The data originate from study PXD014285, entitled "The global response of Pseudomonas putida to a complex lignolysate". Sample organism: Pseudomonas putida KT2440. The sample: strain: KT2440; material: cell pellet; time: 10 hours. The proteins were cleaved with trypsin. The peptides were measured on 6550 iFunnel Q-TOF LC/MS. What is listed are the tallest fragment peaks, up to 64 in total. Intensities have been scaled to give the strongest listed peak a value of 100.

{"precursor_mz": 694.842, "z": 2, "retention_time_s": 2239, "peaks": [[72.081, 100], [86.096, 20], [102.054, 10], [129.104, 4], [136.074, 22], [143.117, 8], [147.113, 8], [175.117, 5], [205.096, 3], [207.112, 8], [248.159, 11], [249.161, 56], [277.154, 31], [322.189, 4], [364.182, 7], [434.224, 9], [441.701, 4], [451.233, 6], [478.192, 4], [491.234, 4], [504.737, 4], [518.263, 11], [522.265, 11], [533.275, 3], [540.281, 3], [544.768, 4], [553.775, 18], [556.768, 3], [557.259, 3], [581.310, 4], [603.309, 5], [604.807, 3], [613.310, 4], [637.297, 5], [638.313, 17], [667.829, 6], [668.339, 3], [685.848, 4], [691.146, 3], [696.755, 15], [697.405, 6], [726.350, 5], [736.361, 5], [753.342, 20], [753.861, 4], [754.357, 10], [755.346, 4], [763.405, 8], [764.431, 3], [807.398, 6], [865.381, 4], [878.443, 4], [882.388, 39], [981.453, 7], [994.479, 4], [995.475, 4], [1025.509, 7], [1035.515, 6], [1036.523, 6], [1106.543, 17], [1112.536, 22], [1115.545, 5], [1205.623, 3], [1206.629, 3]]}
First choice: YLSFDQIAEFR
Match probability: 99%
Next best: none found
Mods: none
Molecular formula: C65H93N15O19
Monoisotopic mass: 1387.6772 Da
Protein match: Aconitate hydratase B (acnB, Q88KF1)
Location: 846-856
Species: Pseudomonas putida
Residues the ladder does not order: Q6-I7
What each peak is: 86.096 (Imm-L/I); 102.054 (Imm-E); 136.074 (Imm-Y); 175.117 (y(1)); 249.161 (a(2)); 277.154 (b(2)); 322.189 (y(2)); 364.182 (b(3)); 451.233 (y(3)); 478.192 (internal SFDQ); 504.737 (y(8)-17^2); 522.265 (y(4)); 556.768 (y(9)^2); 604.807 (y(10)-17^2); 613.310 (y(10)^2); 685.848 (parent-18^2); 763.405 (y(6)); 878.443 (y(7)); 1025.509 (y(8)); 1112.536 (y(9))